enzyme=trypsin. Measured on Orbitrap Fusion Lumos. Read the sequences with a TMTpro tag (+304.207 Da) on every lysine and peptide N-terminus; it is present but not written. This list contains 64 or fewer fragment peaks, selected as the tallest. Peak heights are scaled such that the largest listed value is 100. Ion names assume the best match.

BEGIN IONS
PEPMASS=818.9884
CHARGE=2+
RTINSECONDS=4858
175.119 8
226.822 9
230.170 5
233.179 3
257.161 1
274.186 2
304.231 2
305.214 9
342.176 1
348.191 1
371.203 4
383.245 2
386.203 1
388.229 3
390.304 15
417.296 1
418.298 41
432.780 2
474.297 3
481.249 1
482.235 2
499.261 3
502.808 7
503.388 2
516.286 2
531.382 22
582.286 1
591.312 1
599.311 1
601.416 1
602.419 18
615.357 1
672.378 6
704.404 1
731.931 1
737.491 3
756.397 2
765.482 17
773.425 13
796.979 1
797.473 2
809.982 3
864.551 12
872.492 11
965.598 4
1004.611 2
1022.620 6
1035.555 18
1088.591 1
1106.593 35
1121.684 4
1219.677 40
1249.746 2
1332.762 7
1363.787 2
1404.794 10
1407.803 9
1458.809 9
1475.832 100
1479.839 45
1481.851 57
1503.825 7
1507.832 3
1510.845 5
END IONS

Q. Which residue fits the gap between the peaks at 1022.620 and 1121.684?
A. Here the gap is 99.064, a match for valine (V) with its residue mass of 99.068.

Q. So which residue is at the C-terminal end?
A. That is arginine (R).

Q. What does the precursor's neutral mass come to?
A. Evaluating 2 × (m/z − 1.00728) gives 1635.962 Da.

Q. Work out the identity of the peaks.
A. y1 = 175.119, y2-NH3 = 257.161, y2 = 274.186, tag ion = 305.214, int. VQN = 342.176, int. IAY = 348.191, y3-NH3 = 371.203, int. TGVQ = 386.203, y3 = 388.229, a1 = 390.304, b1 = 418.298, y4-NH3 = 499.261, a2 = 503.388, y4 = 516.286, b2 = 531.382, b3 = 602.419, y5 = 615.357, y6 = 672.378, a4 = 737.491, y7-NH3 = 756.397, b4 = 765.482, y7 = 773.425, prec-H2O(2+) = 809.982, b5 = 864.551, y8 = 872.492, b6 = 965.598, b7-H2O = 1004.611, b7 = 1022.620, y9 = 1035.555, y10-H2O = 1088.591, y10 = 1106.593, b8 = 1121.684, y11 = 1219.677, b9 = 1249.746, b10 = 1363.787

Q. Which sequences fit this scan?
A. LIAYVTGVQNVR
ID confidence: 99%
Not ruled out: nothing close

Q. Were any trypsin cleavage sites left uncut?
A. No missed sites.